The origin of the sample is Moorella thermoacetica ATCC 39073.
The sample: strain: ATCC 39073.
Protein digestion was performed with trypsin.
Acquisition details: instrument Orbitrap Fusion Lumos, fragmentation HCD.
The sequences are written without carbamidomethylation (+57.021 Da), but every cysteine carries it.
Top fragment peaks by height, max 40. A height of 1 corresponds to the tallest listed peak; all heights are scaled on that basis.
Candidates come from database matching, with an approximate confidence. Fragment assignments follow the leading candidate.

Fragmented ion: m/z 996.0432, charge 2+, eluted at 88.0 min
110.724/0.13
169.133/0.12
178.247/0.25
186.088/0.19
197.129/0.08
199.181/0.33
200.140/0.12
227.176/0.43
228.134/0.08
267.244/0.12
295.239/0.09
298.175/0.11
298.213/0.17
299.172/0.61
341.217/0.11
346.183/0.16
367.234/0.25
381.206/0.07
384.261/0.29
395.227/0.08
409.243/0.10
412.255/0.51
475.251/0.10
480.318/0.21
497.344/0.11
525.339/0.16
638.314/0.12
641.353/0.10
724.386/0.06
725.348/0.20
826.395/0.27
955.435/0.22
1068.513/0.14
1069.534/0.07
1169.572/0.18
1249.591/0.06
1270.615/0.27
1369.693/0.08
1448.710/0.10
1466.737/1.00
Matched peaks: 475.25 y4, 638.31 y5, 725.35 y6, 826.40 y7, 955.44 y8, 1068.51 y9, 1169.57 y10, 1270.62 y11, 1369.69 y12, 1466.74 y13, 227.18 b2, 298.21 b3, 412.26 b4, 525.34 b5, 200.14 y2-H2O, 395.23 b4-NH3, 199.18 a2, 384.26 a4, 497.34 a5, 169.13 int(PV-CO), 186.09 int(AN), 197.13 int(PV), 228.13 int(NL), 298.18 int(PVT), 299.17 int(LAN), 641.35 int(PVTTLE)
First choice: ILANLPVTTLETSYQEAK
How sure: confident, 99%
Modified residues: none
Calculated monoisotopic mass: 1990.0623 Da
Error: +4.8 ppm
Explained intensity: 78%
Cleavages seen: 13 of 17
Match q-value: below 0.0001
Neutral mass: 1990.072 Da